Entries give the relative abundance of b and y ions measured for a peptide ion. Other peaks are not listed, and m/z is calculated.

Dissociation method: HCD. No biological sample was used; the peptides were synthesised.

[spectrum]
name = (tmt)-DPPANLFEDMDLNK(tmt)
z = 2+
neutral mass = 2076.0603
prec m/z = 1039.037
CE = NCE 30
m/z intensity annotation
345.197 100 b1
376.276 17 y1
442.250 7 b2
490.319 10 y2
603.403 26 y3
610.340 5 b4
718.430 5 y4
724.383 6 b5
818.416 2 y12++
837.467 6 b6
849.470 15 y5
866.943 88 y13++
964.497 7 y6
984.535 4 b7
1093.540 5 y7
1113.578 4 b8
1228.605 8 b9
1240.608 8 y8
1353.692 4 y9
1359.645 2 b10
1467.735 3 y10
1474.672 7 b11
1538.772 3 y11
1587.756 1 b12
1635.825 3 y12
1701.799 1 b13
1732.878 21 y13

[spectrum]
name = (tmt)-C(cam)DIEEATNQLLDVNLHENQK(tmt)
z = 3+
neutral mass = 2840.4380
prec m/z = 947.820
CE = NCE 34
m/z intensity annotation
376.276 27 y1
442.743 36 y5++
499.285 12 y6++
504.334 12 y2
505.228 23 b2
618.377 19 y3
876.397 40 b5
884.479 55 y5
948.013 100 y14++
997.563 30 y6
1048.482 33 b7
1111.606 32 y7
1112.574 11 y17++
1162.525 27 b8
1210.674 11 y8
1290.583 26 b9
1325.701 10 y9
1403.667 14 b10

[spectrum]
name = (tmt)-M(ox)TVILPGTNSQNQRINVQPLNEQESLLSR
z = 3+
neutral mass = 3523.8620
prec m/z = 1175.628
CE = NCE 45
m/z intensity annotation
175.119 100 y1
262.151 29 y2
375.235 21 y3
377.206 27 b1
478.253 39 b2
488.319 21 y4
575.351 77 y5
577.322 44 b3
690.406 38 b4
704.394 16 y6
803.490 21 b5
832.452 43 y7
961.495 17 y8
1069.569 10 y18++
1075.538 21 y9
1133.599 6 y19++
1177.115 4 y20++
1188.622 10 y10
1285.675 78 y11
1361.697 8 y24++
1413.733 12 y12
1512.802 9 y13
1524.315 4 y27++
1626.845 9 y14
1739.929 7 y15

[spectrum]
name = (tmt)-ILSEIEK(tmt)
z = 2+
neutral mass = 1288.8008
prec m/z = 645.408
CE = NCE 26
m/z intensity annotation
343.254 79 b1
376.276 34 y1
456.338 50 b2
505.318 34 y2
543.370 15 b3
618.402 35 y3
672.413 38 b4
747.445 15 y4
785.497 15 b5
834.477 58 y5
914.540 42 b6
947.561 100 y6

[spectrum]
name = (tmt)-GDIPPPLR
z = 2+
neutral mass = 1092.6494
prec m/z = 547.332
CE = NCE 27
m/z intensity annotation
175.119 67 y1
287.192 4 b1
385.256 2 y3
402.219 100 b2
404.240 2 y7++
482.309 5 y4
515.303 73 b3
579.361 47 y5
612.355 12 b4
692.445 52 y6
807.472 3 y7
919.545 19 b7

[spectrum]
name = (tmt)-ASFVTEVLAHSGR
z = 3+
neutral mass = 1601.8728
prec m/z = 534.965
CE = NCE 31
m/z intensity annotation
175.119 3 y1
228.619 14 y4++
232.140 3 y2
264.138 12 y5++
301.207 2 b1
319.172 15 y3
320.680 15 y6++
370.214 10 y7++
388.239 4 b2
434.735 3 y8++
456.231 38 y4
485.259 5 y9++
527.268 68 y5
535.308 100 b3
634.376 37 b4
640.353 57 y6
642.861 2 b10++
686.377 2 b11++
735.424 17 b5
739.421 19 y7
864.466 57 b6
868.464 12 y8
963.535 24 b7
969.511 9 y9
1076.619 5 b8
1147.656 4 b9

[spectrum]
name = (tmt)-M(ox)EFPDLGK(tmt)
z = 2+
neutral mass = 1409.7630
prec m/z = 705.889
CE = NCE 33
m/z intensity annotation
376.276 21 y1
377.206 19 b1
379.734 3 y5++
433.297 28 y2
453.268 2 y6++
506.248 27 b2
546.381 100 y3
653.317 33 b3
661.408 8 y4
758.461 83 y5
865.396 19 b5
905.529 23 y6
978.480 3 b6
1034.572 14 y7

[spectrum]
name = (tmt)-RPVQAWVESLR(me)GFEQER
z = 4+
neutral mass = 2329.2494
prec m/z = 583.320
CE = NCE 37
m/z intensity annotation
175.119 100 y1
193.639 9 b1++
291.700 10 b3++
304.162 4 y2
355.729 22 b4++
386.271 7 b1
391.248 24 b5++
432.220 19 y3
468.238 6 y7++
484.287 40 b6++
522.642 20 b11+++
533.822 46 b7++
541.649 8 b12+++
561.263 19 y4
568.296 77 y9++
582.393 7 b3
590.672 19 b13+++
598.343 86 b8++
632.818 73 y10++
633.686 66 b14+++
641.859 72 b9++
676.372 52 b15+++
682.352 80 y11++
698.401 29 b10++
708.331 17 y5
719.387 41 b16+++
765.353 74 y6
775.392 55 y12++
781.488 12 b5
810.910 56 y13++
874.939 23 y14++
950.026 8 b14++
967.568 8 b6
1014.055 6 b15++

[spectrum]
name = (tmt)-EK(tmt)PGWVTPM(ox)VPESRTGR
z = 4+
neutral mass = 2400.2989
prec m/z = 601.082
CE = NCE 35
m/z intensity annotation
175.119 19 y1
232.140 6 y2
245.148 4 y4++
288.664 100 y5++
333.188 9 y3
358.739 43 b2++
359.213 13 b1
401.712 47 y7++
407.265 2 b3++
435.776 19 b4++
451.246 11 y8++
528.816 55 b5++
573.290 11 y10++
576.321 11 y5
578.350 66 b6++
623.814 9 y11++
628.874 98 b7++
673.348 6 y12++
677.400 6 b8++
681.705 4 y16+++
716.471 9 b2
743.070 6 b16+++
750.918 15 b9++
794.899 2 y14++
800.452 4 b10++
802.417 40 y7
843.425 9 y15++
901.485 6 y8
1056.624 6 b5
1155.693 6 b6
1256.740 11 b7

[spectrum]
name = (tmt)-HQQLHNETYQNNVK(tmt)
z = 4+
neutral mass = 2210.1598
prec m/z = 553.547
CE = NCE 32
m/z intensity annotation
238.176 1 y2++
312.177 2 b3++
329.849 2 b6+++
367.229 3 b1
368.719 1 b4++
372.863 7 b7+++
376.276 100 y1
406.546 9 b8+++
437.248 7 b5++
460.900 2 b9+++
475.344 31 y2
494.270 13 b6++
495.288 2 b2
503.586 3 b10+++
541.601 4 b11+++
558.791 28 b7++
579.615 5 b12+++
589.387 11 y3
609.315 44 b8++
612.638 3 b13+++
623.346 3 b3
690.847 20 b9++
703.430 8 y4
736.430 7 b4
754.876 24 b10++
811.897 16 b11++
868.919 12 b12++
873.489 6 b5
987.532 1 b6
1116.575 1 b7

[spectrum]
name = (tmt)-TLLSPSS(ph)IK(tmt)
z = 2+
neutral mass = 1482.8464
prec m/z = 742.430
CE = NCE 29
m/z intensity annotation
331.218 41 b1
376.276 95 y1
444.302 49 b2
489.360 57 y2
557.386 72 b3
644.418 100 b4
840.443 14 y5
927.475 11 y6

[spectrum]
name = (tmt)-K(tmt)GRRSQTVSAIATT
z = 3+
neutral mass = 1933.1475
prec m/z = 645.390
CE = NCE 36
m/z intensity annotation
120.066 43 y1
221.113 56 y2
292.150 3 y3
478.830 7 b4++
586.375 3 b6++
686.433 4 b8++
729.949 19 b9++
765.467 100 b10++
822.009 74 b11++
857.528 74 b12++
908.052 7 b13++

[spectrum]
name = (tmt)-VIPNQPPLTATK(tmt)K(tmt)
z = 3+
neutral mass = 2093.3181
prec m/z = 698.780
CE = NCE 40
m/z intensity annotation
329.239 100 b1
367.270 1 y2++
376.276 14 y1
417.794 3 y3++
442.323 93 b2
453.313 4 y4++
503.837 7 y5++
560.379 3 y6++
608.905 23 y7++
653.418 21 b4
657.431 42 y8++
733.534 7 y2
781.477 18 b5
827.009 4 y11++
834.581 9 y3
905.618 9 y4
1006.666 10 y5
1119.750 4 y6
1216.803 14 y7
1313.856 12 y8